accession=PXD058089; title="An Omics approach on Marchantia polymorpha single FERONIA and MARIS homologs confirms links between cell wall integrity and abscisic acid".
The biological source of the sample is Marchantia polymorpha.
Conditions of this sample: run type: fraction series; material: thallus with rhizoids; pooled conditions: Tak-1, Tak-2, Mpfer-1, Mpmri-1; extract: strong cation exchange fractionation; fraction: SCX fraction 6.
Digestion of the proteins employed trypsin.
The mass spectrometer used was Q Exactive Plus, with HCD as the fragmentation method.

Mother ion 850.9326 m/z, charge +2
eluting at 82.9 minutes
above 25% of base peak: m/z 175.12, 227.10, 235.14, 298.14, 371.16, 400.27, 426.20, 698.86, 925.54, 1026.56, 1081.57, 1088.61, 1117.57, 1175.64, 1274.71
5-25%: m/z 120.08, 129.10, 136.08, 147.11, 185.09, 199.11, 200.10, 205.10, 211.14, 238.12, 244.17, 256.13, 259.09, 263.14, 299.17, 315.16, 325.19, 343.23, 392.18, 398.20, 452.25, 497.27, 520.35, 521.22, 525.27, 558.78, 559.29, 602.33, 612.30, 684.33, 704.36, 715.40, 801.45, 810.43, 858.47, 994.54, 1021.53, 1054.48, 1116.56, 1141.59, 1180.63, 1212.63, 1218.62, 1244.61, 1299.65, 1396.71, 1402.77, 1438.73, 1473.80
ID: YVEEVSSC[Carbamidomethyl]NIFIIK - probable
Mods: carbamidomethylation on C8; Molecular formula: C77H121N17O24S; Error: +0.9 ppm; Share of listed intensity explained: 14%; Cleavages seen: 7 of 13; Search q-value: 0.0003; Source protein: Branched-chain-amino-acid aminotransferase (AXG93_3719s1140, A0A176VQ00); Location: 316-329; Species: Marchantia polymorpha; Neutral mass: 1699.851 Da; Order not fixed by the main ion series: Y1-V2, S7-I10, F11-I13
Marked peaks:
147.11,y1
520.35,y4
994.54,y8
1081.57,y9
1180.63,y10
1438.73,y12
263.14,b2
392.18,b3
521.22,b4
129.10,y1-18
235.14,a2
120.08,Imm-F
136.08,Imm-Y